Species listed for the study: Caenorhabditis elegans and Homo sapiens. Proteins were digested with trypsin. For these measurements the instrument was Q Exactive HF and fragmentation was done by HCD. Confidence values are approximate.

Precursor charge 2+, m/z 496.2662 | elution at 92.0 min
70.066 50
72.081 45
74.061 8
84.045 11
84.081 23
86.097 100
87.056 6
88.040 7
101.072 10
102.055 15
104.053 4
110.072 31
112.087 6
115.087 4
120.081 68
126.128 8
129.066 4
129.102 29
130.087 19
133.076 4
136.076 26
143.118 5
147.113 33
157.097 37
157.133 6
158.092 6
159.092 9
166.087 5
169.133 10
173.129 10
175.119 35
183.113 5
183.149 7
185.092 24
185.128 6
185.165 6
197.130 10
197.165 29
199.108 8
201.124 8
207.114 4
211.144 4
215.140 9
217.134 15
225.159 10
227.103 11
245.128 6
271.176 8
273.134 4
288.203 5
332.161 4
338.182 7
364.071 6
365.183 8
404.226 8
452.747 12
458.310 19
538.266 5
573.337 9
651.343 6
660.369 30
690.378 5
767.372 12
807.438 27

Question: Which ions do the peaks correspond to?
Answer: 175.12 is y1; 288.20 is y2; 458.31 is y4; 573.34 is y5; 660.37 is y6; 807.44 is y7; 404.23 is y7²⁺; 452.75 is y8²⁺; 185.09 is b2; 332.16 is b3; 158.09 is y1-NH3; 271.18 is y2-NH3; 157.10 is a2; 217.13 is int(PF-CO); 245.13 is int(PF); 70.07 is immonium P; 86.10 is immonium L/I; 88.04 is immonium D; 112.09 is immonium R-NH3; 120.08 is immonium F

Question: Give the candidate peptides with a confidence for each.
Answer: SPFSDGILR
Match probability: 99%

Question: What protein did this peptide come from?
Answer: Integrator complex subunit 5 (ints-5, Q9U267, Caenorhabditis elegans), residues 890 to 898.

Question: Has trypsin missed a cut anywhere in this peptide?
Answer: Zero.